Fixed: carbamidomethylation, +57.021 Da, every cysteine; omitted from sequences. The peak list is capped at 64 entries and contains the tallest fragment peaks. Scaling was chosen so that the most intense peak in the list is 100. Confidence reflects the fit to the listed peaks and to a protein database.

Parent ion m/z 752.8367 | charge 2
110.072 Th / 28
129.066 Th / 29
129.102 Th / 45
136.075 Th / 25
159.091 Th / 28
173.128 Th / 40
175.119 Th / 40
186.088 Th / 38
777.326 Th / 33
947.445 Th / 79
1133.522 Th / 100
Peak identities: 175.12 y1, 947.45 y9, 1133.52 y10, 129.07 b2, 159.09 immonium W
Proposed sequence: GADGAWGLATEDEGR
ID confidence: 90%
Could also be: none in contention
PTMs: none
Error: -0.1 ppm
Matched intensity: 57%
Bond coverage: 4 of 14

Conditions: The biological material was derived from Microbacterium sp. The sample: strain: HG3. Cleaved with trypsin. Mass spectrometer: Q Exactive HF.